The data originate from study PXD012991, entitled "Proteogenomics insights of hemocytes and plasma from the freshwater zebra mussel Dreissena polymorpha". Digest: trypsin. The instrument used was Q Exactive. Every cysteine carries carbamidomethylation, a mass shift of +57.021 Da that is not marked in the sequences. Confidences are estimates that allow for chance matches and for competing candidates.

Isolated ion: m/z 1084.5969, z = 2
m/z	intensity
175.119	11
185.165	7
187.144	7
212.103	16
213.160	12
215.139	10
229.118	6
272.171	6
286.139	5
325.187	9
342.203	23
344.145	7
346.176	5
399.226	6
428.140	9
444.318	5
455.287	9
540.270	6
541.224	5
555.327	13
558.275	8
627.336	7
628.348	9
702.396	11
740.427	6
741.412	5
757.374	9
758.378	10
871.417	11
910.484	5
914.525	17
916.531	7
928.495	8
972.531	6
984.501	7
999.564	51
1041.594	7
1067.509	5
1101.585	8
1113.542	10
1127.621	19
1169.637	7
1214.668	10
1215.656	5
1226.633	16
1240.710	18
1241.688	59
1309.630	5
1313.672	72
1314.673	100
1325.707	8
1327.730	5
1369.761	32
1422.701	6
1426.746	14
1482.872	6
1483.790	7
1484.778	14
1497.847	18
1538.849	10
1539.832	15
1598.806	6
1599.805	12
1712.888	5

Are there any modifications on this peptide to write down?
No, none.

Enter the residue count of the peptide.
Residue count: 19.

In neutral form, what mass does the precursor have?
The calculation (m/z − 1.00728) × 2 returns 2167.179 Da.

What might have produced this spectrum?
{"TLLDDIKELQPTVFPSVPR": "99%"}

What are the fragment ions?
175.119	y1
272.171	y2
555.327	y5
702.396	y6
999.564	y9
1127.621	y10
1240.710	y11
1369.761	y12
1497.847	y13
215.139	b2
558.275	b5
928.495	b8
1041.594	b9
1169.637	b10
740.427	y13-H2O²⁺
540.270	b5-H2O
910.484	b8-H2O
187.144	a2
342.203	int LLD
344.145	int LDD

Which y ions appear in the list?
y1, y2, y5, y6, y9, y10, y11, y12 and y13.

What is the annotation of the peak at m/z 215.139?
m/z 215.139 is assigned as b2, that is, the first 2 residues (TL), charge 1+.

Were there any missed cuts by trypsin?
1, after K7.